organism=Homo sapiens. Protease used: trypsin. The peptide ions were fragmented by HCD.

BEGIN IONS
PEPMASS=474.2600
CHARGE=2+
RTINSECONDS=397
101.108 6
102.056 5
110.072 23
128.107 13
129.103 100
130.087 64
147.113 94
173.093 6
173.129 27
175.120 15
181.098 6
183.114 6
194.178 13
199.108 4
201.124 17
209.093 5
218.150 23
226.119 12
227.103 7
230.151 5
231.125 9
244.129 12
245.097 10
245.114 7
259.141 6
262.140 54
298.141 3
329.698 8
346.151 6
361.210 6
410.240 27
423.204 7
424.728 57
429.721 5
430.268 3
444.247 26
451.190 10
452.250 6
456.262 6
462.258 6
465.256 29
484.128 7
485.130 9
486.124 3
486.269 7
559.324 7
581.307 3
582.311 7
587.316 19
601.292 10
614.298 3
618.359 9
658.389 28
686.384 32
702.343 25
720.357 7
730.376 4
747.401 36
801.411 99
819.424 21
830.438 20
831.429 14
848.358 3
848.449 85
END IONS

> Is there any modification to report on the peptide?
No reportable modification.

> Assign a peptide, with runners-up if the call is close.
1) VTERTVDK | 99%

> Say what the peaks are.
{"Imm-K": 101.108, "Imm-E": 102.056, "y1-H2O": 129.103, "y1-NH3": 130.087, "y1": 147.113, "a2": 173.129, "b2-H2O": 183.114, "b2": 201.124, "y2-H2O": 244.129, "y2-NH3": 245.114, "y2": 262.140, "y3": 361.210, "y7²⁺": 424.728, "y4-H2O": 444.247, "y4": 462.258, "p-H2O²⁺": 465.256, "b4": 486.269, "a5": 559.324, "b5": 587.316, "y5": 618.359, "a6": 658.389, "b6": 686.384, "y6-NH3": 730.376, "y6": 747.401, "b7": 801.411, "y7-H2O": 830.438, "y7-NH3": 831.429, "y7": 848.449}

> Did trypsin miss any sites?
It contains 1, located after R4.

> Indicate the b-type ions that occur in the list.
b2, b4, b5, b6 and b7.

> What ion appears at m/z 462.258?
The peak at m/z 462.258 is y4: the last 4 residues (TVDK), charge 1+.

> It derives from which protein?
Immunoglobulin heavy constant mu (IGHM, P01871), residues 424 to 431; number of other genes with the same peptide: 1.